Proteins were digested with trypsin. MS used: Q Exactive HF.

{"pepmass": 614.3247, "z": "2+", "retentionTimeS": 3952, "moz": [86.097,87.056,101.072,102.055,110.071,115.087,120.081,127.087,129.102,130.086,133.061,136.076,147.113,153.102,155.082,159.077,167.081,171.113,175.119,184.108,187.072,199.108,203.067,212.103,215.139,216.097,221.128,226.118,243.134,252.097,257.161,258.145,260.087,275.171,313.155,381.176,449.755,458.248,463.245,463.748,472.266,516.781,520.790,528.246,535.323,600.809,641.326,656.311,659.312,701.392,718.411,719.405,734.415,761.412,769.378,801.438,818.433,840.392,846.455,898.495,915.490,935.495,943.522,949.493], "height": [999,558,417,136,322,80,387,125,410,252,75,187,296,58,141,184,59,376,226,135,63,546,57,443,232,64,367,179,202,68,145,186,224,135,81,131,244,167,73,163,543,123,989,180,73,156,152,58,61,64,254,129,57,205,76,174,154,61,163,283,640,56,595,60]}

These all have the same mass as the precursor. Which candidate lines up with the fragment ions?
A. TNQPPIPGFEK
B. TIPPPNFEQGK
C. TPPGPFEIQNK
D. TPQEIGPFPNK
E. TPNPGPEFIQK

E
Match counts for b and y ions: 2 for A, 2 for B, 2 for C, 2 for D and 10 for E.

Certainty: 0.99
Explained peaks: 147.113 y1 | 275.171 y2 | 535.323 y4 | 761.412 y6 | 818.433 y7 | 915.490 y8 | 458.248 y8^2 | 199.108 b2 | 313.155 b3 | 840.392 b8 | 129.102 y1-H2O | 130.086 y1-NH3 | 257.161 y2-H2O | 258.145 y2-NH3 | 171.113 a2 | 381.176 int. PGPE | 528.246 int. PGPEF | 641.326 int. PGPEFI | 86.097 immonium L/I | 87.056 immonium N | 101.072 immonium Q | 102.055 immonium E | 120.081 immonium F